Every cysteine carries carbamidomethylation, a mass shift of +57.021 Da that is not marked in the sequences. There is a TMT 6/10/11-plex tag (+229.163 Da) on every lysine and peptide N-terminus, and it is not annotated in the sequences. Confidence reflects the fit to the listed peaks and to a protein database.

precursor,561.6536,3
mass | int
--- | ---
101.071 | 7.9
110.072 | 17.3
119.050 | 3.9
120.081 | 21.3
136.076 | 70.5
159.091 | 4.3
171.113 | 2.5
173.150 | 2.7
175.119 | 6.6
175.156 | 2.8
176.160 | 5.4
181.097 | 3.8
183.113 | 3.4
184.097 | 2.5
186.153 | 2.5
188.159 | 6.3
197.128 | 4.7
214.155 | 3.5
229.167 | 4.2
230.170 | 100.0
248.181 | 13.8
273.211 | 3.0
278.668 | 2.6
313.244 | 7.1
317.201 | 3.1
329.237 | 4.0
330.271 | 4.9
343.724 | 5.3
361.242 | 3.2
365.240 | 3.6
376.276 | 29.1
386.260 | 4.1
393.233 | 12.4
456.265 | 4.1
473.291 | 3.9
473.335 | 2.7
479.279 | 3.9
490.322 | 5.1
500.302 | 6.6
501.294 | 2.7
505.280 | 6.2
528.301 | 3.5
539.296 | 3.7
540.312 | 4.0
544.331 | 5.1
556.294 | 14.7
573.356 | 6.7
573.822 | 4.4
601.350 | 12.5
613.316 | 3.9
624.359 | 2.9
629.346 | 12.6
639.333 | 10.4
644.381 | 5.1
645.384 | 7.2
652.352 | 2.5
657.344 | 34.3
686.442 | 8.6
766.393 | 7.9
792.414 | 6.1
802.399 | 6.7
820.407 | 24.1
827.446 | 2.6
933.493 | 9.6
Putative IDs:
* YYTYLIM[Oxidation]NK [90%]
Mods: oxidation on M7
Elemental formula: C74[13C]8H125N13[15N]2O20S
Theoretical neutral mass: 1681.9155 Da
Share of listed intensity explained: 61%
Protein: Complement C3 (C3, A0A8C0NYP3)
Location: 537-545
Protein's organism: Canis lupus
Neutral mass: 1681.939 Da
Peak identities: 136.076 is immonium Y; 230.170 is cleaved tag; 365.240 is a1; 376.276 is y1; 393.233 is b1; 473.291 is y2-NH3; 490.322 is y2; 505.280 is y6-NH3++; 528.301 is a2; 540.312 is precursor-CH4SO+++; 556.294 is b2; 573.356 is y3-CH4SO; 629.346 is a3; 639.333 is b3-H2O; 657.344 is b3; 686.442 is y4-CH4SO; 792.414 is a4; 802.399 is b4-H2O; 820.407 is b4; 933.493 is b5

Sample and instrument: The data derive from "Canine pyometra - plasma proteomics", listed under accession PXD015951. Origin (species): Canis lupus familiaris. Digestion enzyme: trypsin. Run on Q Exactive Plus.